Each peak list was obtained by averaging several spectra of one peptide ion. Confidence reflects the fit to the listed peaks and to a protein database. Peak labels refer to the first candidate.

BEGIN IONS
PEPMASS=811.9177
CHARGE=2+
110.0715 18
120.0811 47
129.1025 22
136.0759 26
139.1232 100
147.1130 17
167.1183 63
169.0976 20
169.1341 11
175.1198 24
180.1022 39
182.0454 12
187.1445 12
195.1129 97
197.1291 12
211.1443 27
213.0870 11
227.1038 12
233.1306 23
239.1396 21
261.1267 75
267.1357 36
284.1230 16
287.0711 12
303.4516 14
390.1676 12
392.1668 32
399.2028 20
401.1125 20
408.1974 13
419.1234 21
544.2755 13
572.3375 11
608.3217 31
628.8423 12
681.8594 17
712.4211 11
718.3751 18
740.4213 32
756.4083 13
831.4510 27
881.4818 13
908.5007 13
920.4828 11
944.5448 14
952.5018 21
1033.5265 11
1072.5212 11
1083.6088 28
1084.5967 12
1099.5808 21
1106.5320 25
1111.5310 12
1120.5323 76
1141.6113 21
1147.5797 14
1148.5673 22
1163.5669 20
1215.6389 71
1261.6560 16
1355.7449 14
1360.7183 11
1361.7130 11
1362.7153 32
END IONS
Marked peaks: 120.0811 = F immonium | 175.1198 = y1 | 197.1291 = b2-CH4SO | 233.1306 = a2 | 261.1267 = b2 | 392.1668 = M[Oxidation]FP internal | 408.1974 = b3 | 608.3217 = y10 2+ | 681.8594 = y11 2+ | 718.3751 = y6 | 831.4510 = y7 | 944.5448 = y8 | 1215.6389 = y10 | 1362.7153 = y11
Top hit: IM[Oxidation]FPM[Carbamyl]IISVEEVR, probability 0.99
Modified residues: oxidation on M2 and carbamylation on M5
Calculated monoisotopic mass: 1621.8208 Da
Bonds covered: 6 of 12
Protein match: Phosphoenolpyruvate-protein phosphotransferase (ptsI, P08839)
Location: 388-400
Organism: Escherichia coli

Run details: The sample is from Escherichia coli. Precursors were fragmented using HCD.